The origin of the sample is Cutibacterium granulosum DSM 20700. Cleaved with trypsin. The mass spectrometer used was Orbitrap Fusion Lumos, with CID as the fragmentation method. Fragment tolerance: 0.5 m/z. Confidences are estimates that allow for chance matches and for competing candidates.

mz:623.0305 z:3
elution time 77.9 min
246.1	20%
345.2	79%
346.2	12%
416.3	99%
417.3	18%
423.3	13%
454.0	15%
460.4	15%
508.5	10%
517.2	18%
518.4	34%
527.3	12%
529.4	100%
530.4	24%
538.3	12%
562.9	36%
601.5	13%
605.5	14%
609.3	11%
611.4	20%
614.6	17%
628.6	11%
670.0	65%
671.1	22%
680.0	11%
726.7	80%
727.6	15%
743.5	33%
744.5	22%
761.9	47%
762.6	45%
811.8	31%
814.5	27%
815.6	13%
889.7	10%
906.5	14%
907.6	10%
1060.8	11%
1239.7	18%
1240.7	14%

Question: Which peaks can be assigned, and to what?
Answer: 246.1: y2, 345.2: y3, 416.3: y4, 417.3: y4 M+1, 423.3: b4, 454.0: b9²⁺, 518.4: b10-H2O²⁺, 527.3: b10²⁺, 529.4: y5, 530.4: y5 M+1, 562.9: b11²⁺, 611.4: y6-NH3 or b12-H2O²⁺, 628.6: y6, 670.0: b13²⁺, 726.7: b14²⁺, 743.5: y7, 761.9: b15²⁺, 811.8: b16²⁺, 814.5: y8, 815.6: y8 M+1, 906.5: b9, 907.6: b9 M+1, 1239.7: b12, 1240.7: b12 M+1

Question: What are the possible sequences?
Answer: PVLIGPDLTFADVIAVAR [near certain]